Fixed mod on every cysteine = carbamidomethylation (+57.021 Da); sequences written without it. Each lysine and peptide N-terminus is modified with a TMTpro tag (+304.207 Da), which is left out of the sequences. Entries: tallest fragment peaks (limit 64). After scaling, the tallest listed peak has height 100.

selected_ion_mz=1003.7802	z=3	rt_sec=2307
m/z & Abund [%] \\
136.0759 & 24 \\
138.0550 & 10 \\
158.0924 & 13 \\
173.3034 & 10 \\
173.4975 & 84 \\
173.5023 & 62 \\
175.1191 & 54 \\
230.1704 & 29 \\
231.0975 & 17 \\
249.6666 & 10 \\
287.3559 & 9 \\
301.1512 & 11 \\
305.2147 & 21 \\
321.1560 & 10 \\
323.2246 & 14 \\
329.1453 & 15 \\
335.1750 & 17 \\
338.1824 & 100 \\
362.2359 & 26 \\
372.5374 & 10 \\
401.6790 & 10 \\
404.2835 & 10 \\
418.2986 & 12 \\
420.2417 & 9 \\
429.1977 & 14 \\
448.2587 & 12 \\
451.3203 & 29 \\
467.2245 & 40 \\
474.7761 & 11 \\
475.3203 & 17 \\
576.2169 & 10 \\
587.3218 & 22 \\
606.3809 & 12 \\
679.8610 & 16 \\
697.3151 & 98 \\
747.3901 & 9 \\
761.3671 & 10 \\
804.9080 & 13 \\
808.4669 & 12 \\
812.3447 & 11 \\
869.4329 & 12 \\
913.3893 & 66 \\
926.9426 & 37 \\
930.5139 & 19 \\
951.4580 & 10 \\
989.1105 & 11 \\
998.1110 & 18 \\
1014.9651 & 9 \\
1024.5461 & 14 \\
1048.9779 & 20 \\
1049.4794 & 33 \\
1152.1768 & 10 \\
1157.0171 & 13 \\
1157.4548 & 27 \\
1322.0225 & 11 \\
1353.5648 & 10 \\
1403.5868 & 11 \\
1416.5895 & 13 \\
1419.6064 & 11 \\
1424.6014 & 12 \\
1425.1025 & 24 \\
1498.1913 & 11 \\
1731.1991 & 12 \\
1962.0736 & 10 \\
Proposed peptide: GLMAGGRPEGQYSEDEDTDTEEYR
Reliability: firm
Mods: only the fixed ones
Calculated mass: 3008.3266 Da
Precursor error: -2.6 ppm
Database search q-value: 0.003
Protein match: Chaperone Ric-8A (Ric8a, Q80ZG1)
Taxon: Rattus norvegicus
Order not fixed by the main ion series: M3-E9, G10-Q11, Y12-S13, E16-D17, T20-E21
Peak annotations: 136.0759 = immonium Y, 158.0924 = y1-NH3+, 175.1191 = y1+, 231.0975 = int TE, 305.2147 = tag ion, 321.1560 = y2-NH3+, 338.1824 = y2+, 362.2359 = b1+, 467.2245 = y3+, 475.3203 = b2+, 587.3218 = b9++, 679.8610 = b11++, 697.3151 = y5+, 804.9080 = b13++, 812.3447 = y6+, 869.4329 = b14++, 913.3893 = y7+, 926.9426 = b15++, 930.5139 = b7-NH3+, 998.1110 = p-NH3+++, 1048.9779 = b17++, 1049.4794 = b17++ 13C, 1157.0171 = b19++, 1157.4548 = y9+

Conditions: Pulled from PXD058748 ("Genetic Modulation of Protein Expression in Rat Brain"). The sample was prepared from Rattus norvegicus. Conditions of this sample: material: whole brain. Cleaved with trypsin. Spectra from Orbitrap Fusion, fragmentation method HCD.